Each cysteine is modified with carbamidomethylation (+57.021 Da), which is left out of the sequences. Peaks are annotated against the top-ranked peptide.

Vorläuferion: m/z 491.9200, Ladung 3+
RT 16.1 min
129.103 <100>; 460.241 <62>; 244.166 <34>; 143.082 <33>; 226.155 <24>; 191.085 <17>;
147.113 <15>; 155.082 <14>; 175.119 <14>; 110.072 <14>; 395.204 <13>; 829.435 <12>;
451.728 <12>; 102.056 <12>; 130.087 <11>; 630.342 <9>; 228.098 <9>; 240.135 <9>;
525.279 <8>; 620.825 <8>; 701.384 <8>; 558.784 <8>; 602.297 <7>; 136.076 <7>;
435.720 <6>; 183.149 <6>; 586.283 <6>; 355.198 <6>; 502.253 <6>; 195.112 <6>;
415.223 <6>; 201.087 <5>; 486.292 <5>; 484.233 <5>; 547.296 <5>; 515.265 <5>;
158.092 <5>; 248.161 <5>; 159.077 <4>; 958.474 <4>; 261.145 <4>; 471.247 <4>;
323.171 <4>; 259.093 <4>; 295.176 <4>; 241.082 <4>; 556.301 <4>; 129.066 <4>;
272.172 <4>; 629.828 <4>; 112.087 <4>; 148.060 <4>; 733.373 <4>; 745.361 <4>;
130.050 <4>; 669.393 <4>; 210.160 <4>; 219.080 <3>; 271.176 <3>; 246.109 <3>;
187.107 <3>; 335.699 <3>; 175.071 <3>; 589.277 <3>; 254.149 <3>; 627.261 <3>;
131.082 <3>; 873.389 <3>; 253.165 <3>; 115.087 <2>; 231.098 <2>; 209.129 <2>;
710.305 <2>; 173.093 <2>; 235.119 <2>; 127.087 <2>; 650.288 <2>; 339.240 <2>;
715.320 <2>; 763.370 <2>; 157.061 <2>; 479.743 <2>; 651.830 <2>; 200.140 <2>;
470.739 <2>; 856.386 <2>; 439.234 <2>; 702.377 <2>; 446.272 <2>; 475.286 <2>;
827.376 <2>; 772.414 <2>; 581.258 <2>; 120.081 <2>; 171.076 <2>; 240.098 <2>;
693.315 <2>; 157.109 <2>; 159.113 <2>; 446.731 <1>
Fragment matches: y1 +K (147.113); y2 +P (244.166); y3^2 +E (187.107); y4 +E (502.253); y5 +K (630.342); y6 +A (701.384); y7 +A (772.414); y8 +G (829.435); y8^2 (415.223); y9 +E (958.474); y9^2 (479.743); y10^2 +A (515.265); y11^2 +S (558.784); y12^2 +S (602.297); y13^2 +V (651.830); b2 +(carb)-KV (271.176); y1-H2O (129.103); y1-NH3 (130.087); y2-H2O (226.155); y3-H2O (355.198); y4-H2O (484.233); y9-H2O^2 (470.739); b2-H2O (253.165); b2-NH3 (254.149); b2-H2O^2 (127.087); b9-NH3 (827.376); int. SSA-H2O (228.098); int. SSA (246.109); Imm-E (102.056)
Ranked matches:
1. (carb)-KVSSAEGAAKEEPK, 0.90
PTMs: carbamylation on the N-terminus; Elemental formula: C61H104N18O24; Calculated monoisotopic mass: 1472.7471 Da; Share of listed intensity explained: 43%; Bond coverage: 13 of 13; Species: Homo sapiens; Neutral mass: 1472.738 Da; Residues whose order the peaks leave open: none

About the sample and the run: Species: Homo sapiens. The digesting enzyme was trypsin. Fragmentation: HCD.